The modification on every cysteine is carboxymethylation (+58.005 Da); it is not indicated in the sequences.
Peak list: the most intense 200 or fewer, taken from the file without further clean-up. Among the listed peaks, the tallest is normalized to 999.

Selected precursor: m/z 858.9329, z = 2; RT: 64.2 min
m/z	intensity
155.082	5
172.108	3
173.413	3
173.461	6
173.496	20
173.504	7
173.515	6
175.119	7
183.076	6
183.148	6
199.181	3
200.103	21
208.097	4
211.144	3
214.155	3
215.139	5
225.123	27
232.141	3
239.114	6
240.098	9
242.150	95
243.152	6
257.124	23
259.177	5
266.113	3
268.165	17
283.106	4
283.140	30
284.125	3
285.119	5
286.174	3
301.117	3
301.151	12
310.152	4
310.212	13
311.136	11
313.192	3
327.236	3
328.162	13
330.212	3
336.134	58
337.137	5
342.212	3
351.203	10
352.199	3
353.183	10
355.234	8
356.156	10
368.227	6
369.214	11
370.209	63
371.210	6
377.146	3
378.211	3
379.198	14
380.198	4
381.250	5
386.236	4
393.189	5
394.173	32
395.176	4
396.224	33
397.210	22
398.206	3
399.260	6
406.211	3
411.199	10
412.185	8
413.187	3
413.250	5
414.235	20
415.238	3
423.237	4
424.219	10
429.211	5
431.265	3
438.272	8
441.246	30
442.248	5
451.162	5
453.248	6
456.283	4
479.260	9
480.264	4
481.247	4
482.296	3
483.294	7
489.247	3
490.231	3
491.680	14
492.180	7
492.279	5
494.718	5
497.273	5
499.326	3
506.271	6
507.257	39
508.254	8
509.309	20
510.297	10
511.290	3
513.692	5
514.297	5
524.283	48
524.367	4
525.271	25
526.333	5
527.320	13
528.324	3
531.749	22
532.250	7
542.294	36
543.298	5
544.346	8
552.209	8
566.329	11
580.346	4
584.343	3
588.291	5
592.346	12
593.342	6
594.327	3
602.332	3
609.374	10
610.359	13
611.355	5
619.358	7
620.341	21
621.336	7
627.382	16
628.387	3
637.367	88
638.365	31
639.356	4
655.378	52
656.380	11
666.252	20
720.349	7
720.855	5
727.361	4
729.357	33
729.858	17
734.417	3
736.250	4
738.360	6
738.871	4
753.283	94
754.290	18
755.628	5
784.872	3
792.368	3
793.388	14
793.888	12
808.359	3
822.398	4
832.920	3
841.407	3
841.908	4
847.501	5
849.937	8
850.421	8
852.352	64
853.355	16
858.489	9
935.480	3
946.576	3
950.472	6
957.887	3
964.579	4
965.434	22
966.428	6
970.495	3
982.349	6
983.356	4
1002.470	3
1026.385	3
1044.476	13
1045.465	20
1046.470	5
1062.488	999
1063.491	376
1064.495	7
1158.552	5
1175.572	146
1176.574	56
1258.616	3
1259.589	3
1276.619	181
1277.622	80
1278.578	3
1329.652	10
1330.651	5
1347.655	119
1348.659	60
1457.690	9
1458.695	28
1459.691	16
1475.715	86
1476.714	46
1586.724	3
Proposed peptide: LQQATLPIVSNTDCR, high
Mods: only the fixed ones
Chemical formula: C71H121N21O26S
Precursor mass error: +0.0 ppm
From protein: Chymotrypsinogen B (P00767)
Taxon: Bos taurus
Precursor neutral mass: 1715.851 Da
Order not shown by the fragments: L1-Q2
Annotation: y1 +R (175.119), y2 +C (336.134), y3 +D (451.162), y4 +T (552.209), y5 +N (666.252), y6 +S (753.283), y7 +V (852.352), y8 +I (965.434), y9 +P (1062.488), y9++ (531.749), y10 +L (1175.572), y10++ (588.291), y11 +T (1276.619), y12 +A (1347.655), y13 +Q (1475.715), y13++ (738.360), b2 +LQ (242.150), b3 +Q (370.209), b4 +A (441.246), b5 +T (542.294), b6 +L (655.378), b9 +PIV (964.579), y6-NH3 (736.250), y9-H2O (1044.476), y9-NH3 (1045.465), y10-NH3 (1158.552), y11-H2O (1258.616), y11-NH3 (1259.589), y12-H2O (1329.652), y13-NH3 (1458.695), y13-H2O++ (729.357), y14-H2O++ (793.388), b2-NH3 (225.123), b3-H2O (352.199), b3-NH3 (353.183), b4-H2O (423.237), b4-NH3 (424.219), b5-H2O (524.283), b5-NH3 (525.271), b6-H2O (637.367), b7-H2O (734.417), b8-H2O (847.501), b9-H2O (946.576), a2 (214.155), a3 (342.212), a4 (413.250), a5 (514.297), a6 (627.382), precursor-NH3++ (850.421), internal-QA-CO (172.108), internal-LP-CO (183.148), internal-QA (200.103), internal-LP (211.144), internal-TL (215.139), internal-QQ (257.124), internal-ATL-H2O (268.165), internal-QAT-H2O (283.140), internal-ATL (286.174), internal-QAT (301.151), internal-PIV (310.212), internal-QQA (328.162), internal-QATL (414.235), internal-QQAT (429.211), internal-PIVSN (511.290), b2 13C (243.152), y2 13C (337.137), b3 13C (371.210), internal-QATL 13C (415.238), b4 13C (442.248), y9++ 13C (532.250), b5 13C (543.298), a6 13C (628.387), b6-H2O 13C (638.365), b6 13C (656.380), y13-H2O++ 13C (729.858), y6 13C (754.290), y14-H2O++ 13C (793.888), y7 13C (853.355), y9-NH3 13C (1046.470), y9 13C (1063.491), y9 13C2 (1064.495), y10 13C (1176.574), y11 13C (1277.622), y12-H2O 13C (1330.651), y12 13C (1348.659), y13-NH3 13C (1459.691), y13 13C (1476.714)

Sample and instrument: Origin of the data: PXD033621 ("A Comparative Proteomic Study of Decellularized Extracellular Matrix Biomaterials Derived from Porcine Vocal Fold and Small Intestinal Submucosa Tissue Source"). Organism: Sus scrofa. Experimental condition: material: vocal fold; treatment: decellularized. Digestion protease: trypsin. The data come from Orbitrap Fusion.